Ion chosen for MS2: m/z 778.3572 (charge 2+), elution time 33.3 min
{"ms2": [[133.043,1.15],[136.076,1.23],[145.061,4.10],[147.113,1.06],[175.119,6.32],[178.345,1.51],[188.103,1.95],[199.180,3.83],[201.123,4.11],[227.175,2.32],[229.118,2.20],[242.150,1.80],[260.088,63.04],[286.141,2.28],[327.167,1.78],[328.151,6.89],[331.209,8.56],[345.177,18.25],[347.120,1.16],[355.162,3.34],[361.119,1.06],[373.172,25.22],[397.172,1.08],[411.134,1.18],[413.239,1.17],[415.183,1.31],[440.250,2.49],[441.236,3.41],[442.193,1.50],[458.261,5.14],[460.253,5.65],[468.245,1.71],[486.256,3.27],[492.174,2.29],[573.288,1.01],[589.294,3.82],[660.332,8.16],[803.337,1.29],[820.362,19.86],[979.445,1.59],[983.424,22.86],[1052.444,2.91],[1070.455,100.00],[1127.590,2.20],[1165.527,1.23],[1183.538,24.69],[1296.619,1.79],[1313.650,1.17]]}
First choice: SGDLISYC(cam)AEEGVR
ID confidence: confident
PTMs: carbamidomethylation on C8; Chemical formula: C64H102N18O25S; Theoretical neutral mass: 1554.6984 Da; Matched intensity: 91%; Neutral mass: 1554.700 Da; Order not fixed by the main ion series: S1-G2, G12-V13
Ions assigned: 133.043 is immonium C(cam) | 136.076 is immonium Y | 145.061 is b2 | 175.119 is y1 | 199.180 is int LI-CO | 201.123 is int IS | 227.175 is int LI | 229.118 is int DL | 260.088 is b3 | 286.141 is int GDL | 331.209 is y3 | 345.177 is a4 | 355.162 is b4-H2O | 361.119 is int C(cam)AE | 373.172 is b4 | 411.134 is int SYC(cam) | 415.183 is int EEGV | 458.261 is a5 | 460.253 is y4 | 468.245 is b5-H2O | 486.256 is b5 | 573.288 is b6 | 589.294 is y5 | 660.332 is y6 | 803.337 is y7-NH3 | 820.362 is y7 | 983.424 is y8 | 1052.444 is y9-H2O | 1070.455 is y9 | 1165.527 is y10-H2O | 1183.538 is y10 | 1296.619 is y11

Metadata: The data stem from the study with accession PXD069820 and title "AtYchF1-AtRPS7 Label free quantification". The sample was obtained from Arabidopsis thaliana. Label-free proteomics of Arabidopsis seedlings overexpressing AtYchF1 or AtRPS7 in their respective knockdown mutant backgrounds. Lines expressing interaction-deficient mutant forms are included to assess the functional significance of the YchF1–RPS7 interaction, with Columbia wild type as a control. Sample conditions: material: whole seedlings; time: 11 days old. Digest: trypsin. MS/MS on Orbitrap Fusion Lumos, fragmentation by HCD.